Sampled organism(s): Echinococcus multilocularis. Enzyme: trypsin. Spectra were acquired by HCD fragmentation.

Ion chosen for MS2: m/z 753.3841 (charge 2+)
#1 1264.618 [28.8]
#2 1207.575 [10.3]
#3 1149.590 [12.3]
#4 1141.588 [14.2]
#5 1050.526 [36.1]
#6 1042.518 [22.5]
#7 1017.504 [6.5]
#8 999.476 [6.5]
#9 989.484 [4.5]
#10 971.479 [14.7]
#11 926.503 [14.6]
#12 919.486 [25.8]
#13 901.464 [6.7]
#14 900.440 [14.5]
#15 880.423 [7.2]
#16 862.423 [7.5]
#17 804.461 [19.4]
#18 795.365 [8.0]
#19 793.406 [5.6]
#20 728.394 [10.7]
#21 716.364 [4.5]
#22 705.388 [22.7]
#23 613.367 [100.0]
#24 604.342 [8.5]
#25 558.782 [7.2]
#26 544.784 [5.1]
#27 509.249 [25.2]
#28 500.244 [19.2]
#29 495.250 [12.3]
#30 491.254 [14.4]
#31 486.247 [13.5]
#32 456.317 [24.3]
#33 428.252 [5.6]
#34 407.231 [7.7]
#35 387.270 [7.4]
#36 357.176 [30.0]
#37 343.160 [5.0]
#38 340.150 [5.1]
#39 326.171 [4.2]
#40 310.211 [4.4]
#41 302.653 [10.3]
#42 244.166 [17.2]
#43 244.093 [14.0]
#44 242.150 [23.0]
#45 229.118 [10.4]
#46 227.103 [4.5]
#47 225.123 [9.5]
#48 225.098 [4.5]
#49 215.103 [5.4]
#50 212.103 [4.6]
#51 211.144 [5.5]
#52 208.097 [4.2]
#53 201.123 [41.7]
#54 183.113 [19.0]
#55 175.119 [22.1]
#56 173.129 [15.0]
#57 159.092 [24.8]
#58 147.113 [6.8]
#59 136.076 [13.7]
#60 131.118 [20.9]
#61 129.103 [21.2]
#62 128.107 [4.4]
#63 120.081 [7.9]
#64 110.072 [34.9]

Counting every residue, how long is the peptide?
The peptide has 14 residues.

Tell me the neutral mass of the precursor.
It comes to 1504.754 Da, via (m/z − 1.00728) × 2.

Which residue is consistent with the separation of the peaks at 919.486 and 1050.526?
They sit 131.040 apart, and that matches methionine (M) (residue mass 131.040).

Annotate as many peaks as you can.
y1 +R 175.119 | y5 491.254 | y6 +L 604.342 | y7 +T 705.388 | y8 +V 804.461 | y9 +D 919.486 | y10 +M 1050.526 | y11 +V 1149.590 | y12 +D 1264.618 | b2 +LQ 242.150 | b3 +D 357.176 | y9-H2O 901.464 | b2-NH3 225.123 | b3-NH3 340.150 | internal-QDV 343.160

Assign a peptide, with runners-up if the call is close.
LQDVMDVTLGTSAR (confidence 99%)